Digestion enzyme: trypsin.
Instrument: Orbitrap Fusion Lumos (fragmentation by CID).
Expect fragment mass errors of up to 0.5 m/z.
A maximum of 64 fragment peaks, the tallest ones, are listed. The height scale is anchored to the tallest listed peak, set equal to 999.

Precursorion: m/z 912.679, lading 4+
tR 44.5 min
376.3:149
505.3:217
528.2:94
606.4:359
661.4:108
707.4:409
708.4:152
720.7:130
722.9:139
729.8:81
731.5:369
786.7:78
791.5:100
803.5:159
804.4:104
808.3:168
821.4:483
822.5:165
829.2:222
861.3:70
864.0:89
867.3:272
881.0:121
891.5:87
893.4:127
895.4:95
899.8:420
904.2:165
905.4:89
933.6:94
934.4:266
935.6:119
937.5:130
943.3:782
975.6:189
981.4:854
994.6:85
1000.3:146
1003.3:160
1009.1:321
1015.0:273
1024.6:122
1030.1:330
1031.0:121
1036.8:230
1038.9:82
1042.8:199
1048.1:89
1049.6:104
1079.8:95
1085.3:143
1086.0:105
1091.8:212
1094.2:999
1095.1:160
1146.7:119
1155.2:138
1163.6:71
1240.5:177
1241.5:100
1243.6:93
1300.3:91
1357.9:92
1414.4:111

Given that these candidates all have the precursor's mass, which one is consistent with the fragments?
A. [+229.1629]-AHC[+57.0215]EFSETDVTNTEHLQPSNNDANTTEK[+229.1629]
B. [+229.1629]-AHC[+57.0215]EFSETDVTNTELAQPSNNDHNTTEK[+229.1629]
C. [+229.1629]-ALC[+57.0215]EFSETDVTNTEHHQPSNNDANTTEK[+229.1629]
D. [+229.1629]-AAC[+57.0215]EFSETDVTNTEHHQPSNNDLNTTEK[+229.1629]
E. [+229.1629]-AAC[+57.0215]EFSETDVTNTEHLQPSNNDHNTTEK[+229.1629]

D, namely [+229.1629]-AAC[+57.0215]EFSETDVTNTEHHQPSNNDLNTTEK[+229.1629]. Matched b and y ions per candidate: 17 for A, 13 for B, 21 for C, 31 for D and 19 for E.

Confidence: high, 99%
Explained peaks:
- 376.3: y1
- 505.3: y2
- 606.4: y3
- 661.4: b4
- 707.4: y4
- 708.4: y4 isotope
- 731.5: y11^2
- 803.5: y19^3 or y5-H2O
- 808.3: b5
- 821.4: y5
- 822.5: y5 isotope
- 864.0: y13^2
- 867.3: b21^3 or a6
- 893.4: b14^2
- 895.4: b6
- 934.4: y6
- 943.3: b23^3
- 981.4: b24^3
- 1024.6: b7
- 1030.1: b16^2
- 1049.6: y7
- 1094.2: b17^2
- 1155.2: y18^2
- 1163.6: y8
- 1240.5: b9
- 1241.5: b9 isotope
- 1300.3: b21^2
- 1414.4: b23^2